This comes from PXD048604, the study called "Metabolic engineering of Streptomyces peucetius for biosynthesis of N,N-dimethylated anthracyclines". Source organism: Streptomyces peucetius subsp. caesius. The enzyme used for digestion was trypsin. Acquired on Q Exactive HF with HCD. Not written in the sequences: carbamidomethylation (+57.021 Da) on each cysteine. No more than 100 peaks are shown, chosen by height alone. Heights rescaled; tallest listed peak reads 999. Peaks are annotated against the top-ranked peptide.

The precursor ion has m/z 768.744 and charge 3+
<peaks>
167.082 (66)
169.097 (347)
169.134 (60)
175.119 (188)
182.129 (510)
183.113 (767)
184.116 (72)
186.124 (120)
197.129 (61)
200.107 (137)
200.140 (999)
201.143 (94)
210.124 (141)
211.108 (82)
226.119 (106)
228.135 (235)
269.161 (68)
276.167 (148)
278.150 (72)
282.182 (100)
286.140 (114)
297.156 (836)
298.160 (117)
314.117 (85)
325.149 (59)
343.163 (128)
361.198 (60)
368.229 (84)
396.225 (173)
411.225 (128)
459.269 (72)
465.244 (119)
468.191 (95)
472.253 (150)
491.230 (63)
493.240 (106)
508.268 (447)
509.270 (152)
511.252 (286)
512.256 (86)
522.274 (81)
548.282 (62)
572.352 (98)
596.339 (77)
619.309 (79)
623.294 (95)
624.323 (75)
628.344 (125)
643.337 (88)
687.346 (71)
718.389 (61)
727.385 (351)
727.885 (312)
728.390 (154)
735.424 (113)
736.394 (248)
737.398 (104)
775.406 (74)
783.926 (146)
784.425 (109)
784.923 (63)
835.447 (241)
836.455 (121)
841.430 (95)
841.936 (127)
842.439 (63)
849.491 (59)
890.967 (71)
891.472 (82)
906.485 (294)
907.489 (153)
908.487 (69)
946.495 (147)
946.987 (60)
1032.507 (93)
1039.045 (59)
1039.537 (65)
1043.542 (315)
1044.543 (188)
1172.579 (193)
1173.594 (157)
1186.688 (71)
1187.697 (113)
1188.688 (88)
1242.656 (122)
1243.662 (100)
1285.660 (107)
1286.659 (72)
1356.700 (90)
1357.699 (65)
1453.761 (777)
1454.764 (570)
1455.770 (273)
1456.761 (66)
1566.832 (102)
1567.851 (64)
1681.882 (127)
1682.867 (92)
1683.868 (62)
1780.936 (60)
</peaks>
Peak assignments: 175.119 y1 +R; 361.198 y2 +W; 508.268 y3 +F; 623.294 y4 +D; 835.447 y6 +VL; 906.485 y7 +A; 1043.542 y8 +H; 522.274 y8 2+; 1172.579 y9 +E; 1285.660 y10 +L; 643.337 y10 2+; 1356.700 y11 +A; 1453.761 y12 +P; 727.385 y12 2+; 1566.832 y13 +L; 783.926 y13 2+; 1681.882 y14 +D; 841.430 y14 2+; 1780.936 y15 +V; 890.967 y15 2+; 1039.045 y18 2+ +PAQ; 228.135 b2 +QV; 396.225 b4 +PA; 775.406 y13-NH3 2+; 946.495 y16-NH3 2+; 210.124 b2-H2O; 211.108 b2-NH3; 200.140 a2; 368.229 a4; 169.097 int(PA); 169.134 int(VP-CO); 197.129 int(VP); 282.182 int(LPA); 297.156 int(PAQ); 343.163 int(QVD); 411.225 int(PALE); 511.252 int(PAQVD); 548.282 int(PALEH); 201.143 a2 isotope; 298.160 int(PAQ) isotope; 509.270 y3 isotope; 512.256 int(PAQVD) isotope; 727.885 y12 2+ isotope; 728.390 y12 2+ 2nd isotope; 784.425 y13 2+ isotope; 784.923 y13 2+ 2nd isotope; 836.455 y6 isotope; 841.936 y14 2+ isotope; 842.439 y14 2+ 2nd isotope; 891.472 y15 2+ isotope; 907.489 y7 isotope; 908.487 y7 2nd isotope; 1044.543 y8 isotope; 1286.659 y10 isotope; 1357.699 y11 isotope; 1454.764 y12 isotope; 1455.770 y12 2nd isotope
Sequences that fit:
* QVPAQVDLPALEHAVLDFWR, 99%
Modified residues: none
Formula: C107H162N28O29
Theoretical neutral mass: 2303.2063 Da
Intensity explained: 68%
Cleavages seen: 16 of 19
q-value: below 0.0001
Precursor neutral mass: 2303.210 Da
Order not shown by the fragments: Q1-V2, P3-A4, V15-L16